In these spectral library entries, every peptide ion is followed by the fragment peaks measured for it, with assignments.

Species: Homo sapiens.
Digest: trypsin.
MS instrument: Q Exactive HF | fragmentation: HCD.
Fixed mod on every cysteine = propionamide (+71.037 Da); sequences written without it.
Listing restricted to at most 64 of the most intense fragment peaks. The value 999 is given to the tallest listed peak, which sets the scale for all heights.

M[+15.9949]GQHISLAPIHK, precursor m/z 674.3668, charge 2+
101.071,164 <immonium Q> / 102.055,56 / 110.072,999 <immonium H> / 120.081,69 / 127.087,52 / 129.066,62 / 129.102,431 <y1-18> / 130.086,104 <y1-17> / 136.076,297 / 141.066,59 <b2-64>
147.113,223 <y1> / 156.077,124 / 158.093,85 <internal GQ-28> / 159.077,59 / 175.119,181 / 186.088,102 <internal GQ> / 187.108,207 / 198.088,86 / 235.118,62 / 235.145,57
244.166,65 / 251.151,60 <internal HI> / 255.110,134 / 261.157,56 / 266.161,265 <y2-18> / 269.125,59 <b3-64> / 284.172,399 <y2> / 333.123,72 <b3> / 359.203,51 / 442.187,79 <a4>
470.184,178 <b4> / 494.310,314 <y4> / 508.309,87 <y9(2+)> / 519.267,79 <b5-64> / 555.269,108 <a5> / 565.348,100 <y5> / 583.266,151 <b5> / 601.314,73 <b11(2+)> / 610.319,109 / 642.365,275 <parent-64(2+)>
652.283,56 <b6-18> / 656.324,68 / 657.335,71 / 665.354,105 <parent-18(2+)> / 666.337,93 / 670.294,57 <b6> / 720.448,98 / 726.401,204 / 727.417,94 / 765.474,287 <y7>
783.384,102 <b7> / 790.421,115 <b8-64> / 813.436,96 / 854.419,348 <b8> / 860.393,66 / 878.544,163 <y8> / 891.375,65 / 975.580,130 / 976.484,256 / 1000.561,82 <b10-64>
1015.611,119 <y9> / 1063.527,145 / 1064.561,241 <b10> / 1076.634,57
Conf.: 99%

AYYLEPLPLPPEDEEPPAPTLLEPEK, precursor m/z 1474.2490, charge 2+
211.144,96 <internal PL> / 235.108,44 <b2> / 288.203,54 / 308.197,71 <internal PLP> / 340.187,43 <internal LEP> / 373.210,148 <y3> / 398.171,166 <b3> / 401.286,44 / 406.199,46 <internal YLE> / 421.281,102 <internal PLPL>
497.237,48 / 502.253,42 <y4> / 505.282,57 / 511.256,78 <b4> / 610.319,52 / 612.301,55 <a5> / 615.422,118 / 628.331,54 / 640.298,104 <b5> / 697.265,90 <internal PPEDEE>
708.362,55 / 730.449,47 / 737.350,66 <b6> / 741.420,51 / 819.464,93 / 850.436,136 <b7> / 907.408,59 / 926.519,156 <y8> / 944.466,604 <y17(2+)> / 962.411,62
1029.580,53 / 1049.536,96 <y19(2+)> / 1060.573,113 <b9> / 1094.608,47 <y10> / 1117.536,55 / 1154.610,116 <y21(2+)> / 1155.094,72 / 1191.664,603 <y11> / 1245.643,40 / 1320.720,42 <y12>
1386.706,45 / 1412.717,44 / 1429.731,412 <y25-18(2+)> / 1441.775,57 / 1442.232,60 / 1449.747,96 <y13> / 1464.727,48 / 1515.723,123 / 1564.792,60 <y14> / 1645.799,42
1693.837,44 <y15> / 1702.832,144 / 1725.888,51 / 1735.875,46 / 1790.876,126 <y16> / 1791.849,54 / 1869.918,76 <y17-18> / 1887.934,999 <y17> / 1888.901,438 / 1917.939,123
1918.912,59 / 2030.990,45 / 2098.071,399 <y19> / 2308.209,201 <y21>
Conf.: 99%

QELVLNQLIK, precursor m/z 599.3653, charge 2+
84.045,121 <immonium E-18> / 84.081,120 <immonium K-17> / 86.097,999 <immonium L/I> / 87.056,35 <immonium N> / 101.071,101 <a1> / 102.055,50 <immonium E> / 110.072,113 / 120.081,281 / 129.102,189 <y1-18> / 130.087,68 <y1-17>
136.076,125 / 141.103,43 / 143.118,48 / 147.113,139 <y1> / 159.092,48 / 169.098,49 / 173.129,280 / 175.119,133 / 185.165,39 / 199.181,143
201.124,128 / 207.112,47 / 212.104,31 / 213.087,33 / 227.176,76 / 229.156,28 / 230.114,41 <a2> / 235.111,57 / 240.098,45 <b2-18> / 241.082,27 <b2-17>
244.167,35 / 258.110,62 <b2> / 260.197,47 <y2> / 354.166,63 <b3-17> / 356.192,44 <internal LNQ> / 371.191,30 <b3> / 452.251,27 <b4-18> / 469.285,33 / 486.276,71 / 486.769,34
523.251,35 / 538.301,30 / 568.357,105 / 571.778,194 / 590.363,97 <parent-18(2+)> / 615.384,53 <y5> / 647.357,29 / 687.435,32 / 715.428,37 / 728.468,165 <y6>
734.358,31 / 744.407,42 / 807.438,40 <b7-18> / 811.400,39 / 827.537,79 <y7> / 859.427,139 / 882.448,34 / 920.524,42 <b8-18> / 940.620,67 <y8> / 955.505,29
972.514,134 / 979.503,100 / 1045.487,37 / 1142.562,27
Conf.: 99%

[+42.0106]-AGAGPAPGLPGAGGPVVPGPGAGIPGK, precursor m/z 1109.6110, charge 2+
155.082,76 <internal GP> / 175.120,45 / 183.077,36 / 204.135,47 <y2> / 226.119,95 <internal AGP> / 234.145,57 / 242.114,86 <b3> / 268.166,38 <internal PGL> / 283.139,38 <internal GAGP> / 299.135,275 <b4>
301.187,483 <y3> / 323.173,49 <internal GPAP> / 347.230,36 / 354.178,35 / 357.177,97 / 380.194,70 <internal PGPGA> / 396.187,246 <b5> / 436.256,50 <internal PAPGL> / 437.211,40 / 439.229,49 <a6>
449.212,39 <b6-18> / 465.283,45 / 467.227,228 <b6> / 493.279,96 <internal PGLPGA> / 508.255,38 / 522.306,104 / 536.283,116 / 550.299,302 / 593.344,35 <y14-17(2+)> / 603.294,46 <b8-18>
607.356,89 / 621.306,79 <b8> / 635.352,339 / 649.370,39 / 696.408,70 <y8> / 716.370,42 <b9-18> / 734.383,41 <b9> / 742.915,84 <y18(2+)> / 743.415,92 <y18(2+) iso1> / 789.427,35
803.444,66 / 816.447,41 / 832.461,39 / 850.479,999 <y10> / 874.523,47 / 876.498,82 <y21(2+)> / 902.511,215 / 949.553,89 <y11> / 1071.579,36 / 1127.627,41
1145.672,52 <y13> / 1184.645,136 / 1202.706,37 <y14> / 1250.719,40 / 1251.701,51 / 1259.716,69 <y15> / 1302.651,39 / 1335.702,45 / 1336.708,45 / 1451.803,56
1484.827,422 <y18> / 1630.891,44 / 1631.885,55 / 1751.993,97 <y21>
Conf.: 99%

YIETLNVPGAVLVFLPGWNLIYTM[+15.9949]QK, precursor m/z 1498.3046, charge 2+
249.160,65 <a2> / 277.155,73 <b2> / 325.188,84 <internal VPGA> / 329.183,56 <internal TLN> / 406.197,67 <b3> / 422.204,45 <y3> / 428.250,60 <internal TLNV> / 438.272,103 <internal PGAVL> / 458.224,45 <internal ETLN> / 489.236,89 <b4-18>
507.245,92 <b4> / 523.256,90 <y4> / 537.341,118 <internal PGAVLV> / 539.283,82 / 557.292,98 / 568.288,47 <internal PGWNL> / 602.318,97 <b5-18> / 620.329,70 <b5> / 622.319,66 <y5-64> / 670.374,48
681.372,67 <internal PGWNLI> / 684.410,126 / 686.314,244 <y5> / 702.345,97 / 703.332,83 / 716.362,59 <b6-18> / 717.347,71 <b6-17> / 720.354,91 / 734.371,145 <b6> / 735.385,58
788.424,67 / 797.496,140 / 798.400,45 / 799.399,101 <y6> / 815.431,134 <b7-18> / 816.420,165 <b7-17> / 833.440,394 <b7> / 844.435,51 / 912.487,51 <y7> / 962.533,46 <y8-64>
1026.530,108 <y8> / 1058.553,57 <b10> / 1157.617,53 <b11> / 1269.637,49 <y10> / 1270.684,52 / 1302.686,434 <y11-64> / 1349.671,70 <y11-17> / 1364.778,54 / 1366.684,999 <y11> / 1415.769,96 <y12-64>
1477.863,68 / 1479.771,217 <y12> / 1562.844,126 <y13-64> / 1626.839,286 <y13> / 1661.900,68 <y14-64> / 1725.907,136 <y14> / 1774.997,85 <y15-64> / 1775.973,61 / 1839.002,147 <y15> / 1874.063,48 <y16-64>
1938.065,77 <y16> / 2099.176,474 <y19-64> / 2146.170,56 / 2163.179,789 <y19>
Conf.: 99%